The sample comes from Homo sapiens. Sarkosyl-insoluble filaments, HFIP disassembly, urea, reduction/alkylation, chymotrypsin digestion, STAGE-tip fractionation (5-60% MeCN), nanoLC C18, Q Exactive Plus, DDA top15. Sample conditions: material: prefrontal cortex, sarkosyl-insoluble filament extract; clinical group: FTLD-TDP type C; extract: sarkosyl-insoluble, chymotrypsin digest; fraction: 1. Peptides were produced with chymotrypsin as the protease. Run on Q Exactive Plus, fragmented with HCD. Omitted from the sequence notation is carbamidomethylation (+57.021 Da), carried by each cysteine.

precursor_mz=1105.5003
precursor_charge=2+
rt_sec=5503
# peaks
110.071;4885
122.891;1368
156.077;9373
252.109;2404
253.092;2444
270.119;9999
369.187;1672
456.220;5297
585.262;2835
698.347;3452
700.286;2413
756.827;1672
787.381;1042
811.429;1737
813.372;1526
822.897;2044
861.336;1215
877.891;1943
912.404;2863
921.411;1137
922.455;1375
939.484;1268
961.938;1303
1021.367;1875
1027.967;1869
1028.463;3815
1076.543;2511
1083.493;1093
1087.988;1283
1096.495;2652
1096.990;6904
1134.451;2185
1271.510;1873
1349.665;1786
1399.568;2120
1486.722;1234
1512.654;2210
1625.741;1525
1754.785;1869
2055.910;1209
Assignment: YSEADASHCIHQILESVNH
Conf.: high, 99%
Runners-up: -
Formula: C93H140N28O33S
Calculated monoisotopic mass: 2208.9858 Da
Mass error: +0.1 ppm
Share of listed intensity explained: 95%
Backbone bonds with an ion: 14 of 18
From protein: Calcium/calmodulin-dependent protein kinase type II subunit gamma (CAMK2G, Q13555)
Specificity: one end was not made by the enzyme
Residues the ladder does not order: Y1-D5
Annotated peaks: {"110.071": "imm. H", "156.077": "y1", "252.109": "y2-H2O", "253.092": "y2-NH3", "270.119": "y2", "369.187": "y3", "456.220": "y4", "585.262": "y5", "698.347": "y6", "700.286": "b12^2", "756.827": "b13^2", "787.381": "y13^2", "811.429": "y7", "813.372": "b14^2", "822.897": "y14^2", "861.336": "b8", "877.891": "b15^2", "912.404": "b16-H2O^2", "921.411": "b16^2", "922.455": "y8-NH3", "939.484": "y8", "961.938": "b17-H2O^2", "1021.367": "b9", "1027.967": "b18^2", "1028.463": "b18^2 iso1", "1076.543": "y9", "1096.495": "parent-H2O^2", "1096.990": "parent-NH3^2", "1134.451": "b10", "1271.510": "b11", "1349.665": "y11", "1399.568": "b12", "1486.722": "y12", "1512.654": "b13", "1625.741": "b14", "1754.785": "b15"}